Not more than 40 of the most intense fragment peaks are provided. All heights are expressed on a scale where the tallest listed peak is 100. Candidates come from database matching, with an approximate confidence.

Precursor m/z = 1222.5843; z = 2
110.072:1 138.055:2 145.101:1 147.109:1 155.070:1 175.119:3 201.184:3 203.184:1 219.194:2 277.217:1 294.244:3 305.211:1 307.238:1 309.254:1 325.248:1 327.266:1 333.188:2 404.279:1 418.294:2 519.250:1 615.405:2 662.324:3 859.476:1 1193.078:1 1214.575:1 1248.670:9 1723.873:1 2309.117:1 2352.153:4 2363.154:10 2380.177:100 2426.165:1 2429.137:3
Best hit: AMGIM[+15.9949]NSFVNDIFERIAGEASR
Assignment confidence: tentative, 55%
Alternative assignments: AM[+15.9949]GIMNSFVNDIFERIAGEASR (speculative, 30%)
Measured neutral mass: 2443.154 Da
Ion assignments, taking the likeliest candidate: [(175.119, "y1"), (333.188, "y3"), (519.250, "y5"), (859.476, "y8"), (1248.670, "y11"), (1723.873, "y15")]

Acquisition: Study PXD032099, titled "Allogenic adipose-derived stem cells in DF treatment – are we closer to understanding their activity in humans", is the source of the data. The sample was taken from Homo sapiens. Experimental condition: material: wound scraping; clinical group: neuropathic diabetic foot ulcer. Proteolysis: trypsin. Measured on Q Exactive. Note that fragments of known charge are reported as if singly charged.